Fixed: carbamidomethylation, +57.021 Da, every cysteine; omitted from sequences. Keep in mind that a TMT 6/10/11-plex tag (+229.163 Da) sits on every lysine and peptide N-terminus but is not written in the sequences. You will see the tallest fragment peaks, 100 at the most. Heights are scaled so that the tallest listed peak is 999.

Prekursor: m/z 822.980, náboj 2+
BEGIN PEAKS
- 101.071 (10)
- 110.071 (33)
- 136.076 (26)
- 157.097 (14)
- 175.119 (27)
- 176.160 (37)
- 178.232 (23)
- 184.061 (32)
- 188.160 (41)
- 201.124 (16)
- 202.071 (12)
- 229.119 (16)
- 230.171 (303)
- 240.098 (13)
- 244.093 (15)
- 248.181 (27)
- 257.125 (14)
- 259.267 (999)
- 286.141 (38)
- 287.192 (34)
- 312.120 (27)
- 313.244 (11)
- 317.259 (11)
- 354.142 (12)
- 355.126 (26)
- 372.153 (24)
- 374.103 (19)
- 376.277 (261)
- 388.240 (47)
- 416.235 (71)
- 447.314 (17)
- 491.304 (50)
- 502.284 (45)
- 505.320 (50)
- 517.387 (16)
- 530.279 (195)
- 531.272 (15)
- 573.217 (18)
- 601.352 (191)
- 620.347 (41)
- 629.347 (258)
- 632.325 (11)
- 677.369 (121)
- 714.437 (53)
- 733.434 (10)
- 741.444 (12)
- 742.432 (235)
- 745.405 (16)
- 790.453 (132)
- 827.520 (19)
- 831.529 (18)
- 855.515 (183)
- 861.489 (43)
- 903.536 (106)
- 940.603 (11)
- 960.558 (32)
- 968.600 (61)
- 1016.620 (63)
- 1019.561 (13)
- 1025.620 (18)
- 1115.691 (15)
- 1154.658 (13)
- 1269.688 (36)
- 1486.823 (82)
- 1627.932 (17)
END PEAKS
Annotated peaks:
376.277 y1
491.304 y2
620.347 y3
677.369 y4
790.453 y5
903.536 y6
1016.620 y7
1115.691 y8
287.192 b1
416.235 b2
530.279 b3
629.347 b4
742.432 b5
855.515 b6
968.600 b7
1025.620 b8
1154.658 b9
1269.688 b10
388.240 a2
502.284 a3
601.352 a4
714.437 a5
827.520 a6
940.603 a7
244.093 EN internal
230.171 whole tag
What it could be:
1. GENVILLGEDK (0.99)
Molecular formula: C67[13C]8H127N15[15N]2O23; Intensity explained: 58%; Bonds covered: 10 of 10; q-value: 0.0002; Stretches of unproven order: none

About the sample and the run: Sampled organism(s): Bacillus subtilis PY79. Sample details: strain: PY79; material: mature spores; extract: high pH reversed-phase peptide fraction; fraction: 1. Proteins were cut into peptides with trypsin. The spectra were recorded on Orbitrap Fusion.